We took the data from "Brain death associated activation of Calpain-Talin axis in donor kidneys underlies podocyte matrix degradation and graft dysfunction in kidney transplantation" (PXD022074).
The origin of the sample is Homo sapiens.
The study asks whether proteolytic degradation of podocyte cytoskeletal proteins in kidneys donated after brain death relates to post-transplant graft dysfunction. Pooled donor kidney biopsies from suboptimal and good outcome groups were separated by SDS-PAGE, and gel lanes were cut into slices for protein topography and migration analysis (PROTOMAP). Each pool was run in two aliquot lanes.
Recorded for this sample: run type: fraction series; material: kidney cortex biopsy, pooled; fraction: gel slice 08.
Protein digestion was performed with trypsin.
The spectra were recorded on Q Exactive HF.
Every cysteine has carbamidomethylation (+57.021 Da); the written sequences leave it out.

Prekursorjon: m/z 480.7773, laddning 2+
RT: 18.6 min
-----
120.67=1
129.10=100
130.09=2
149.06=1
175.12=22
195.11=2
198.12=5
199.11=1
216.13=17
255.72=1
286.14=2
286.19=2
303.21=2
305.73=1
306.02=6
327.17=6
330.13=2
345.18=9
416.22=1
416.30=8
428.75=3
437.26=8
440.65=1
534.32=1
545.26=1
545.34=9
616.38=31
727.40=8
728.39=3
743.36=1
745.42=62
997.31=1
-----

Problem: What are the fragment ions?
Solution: y_1 (175.12); b_2-H2O (198.12); b_2-NH3 (199.11); b_2 (216.13); y_2-NH3 (286.19); y_2 (303.21); b_3-H2O (327.17); int(EAE) (330.13); b_3 (345.18); y_3 (416.30); y_7-NH3++ (428.75); y_7++ (437.26); b_5 (545.26); y_4 (545.34); y_5 (616.38); y_6-H2O (727.40); y_6-NH3 (728.39); y_6 (745.42)

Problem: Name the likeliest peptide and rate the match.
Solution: SKEAEIKR, 99%

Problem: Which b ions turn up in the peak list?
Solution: b2, b3 and b5.

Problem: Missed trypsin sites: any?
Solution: Yes; the enzyme missed 2, after K2 and K7.

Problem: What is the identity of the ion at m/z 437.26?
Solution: The signal at m/z 437.26 corresponds to y_7++, namely the last 7 residues (KEAEIKR), charge 2+.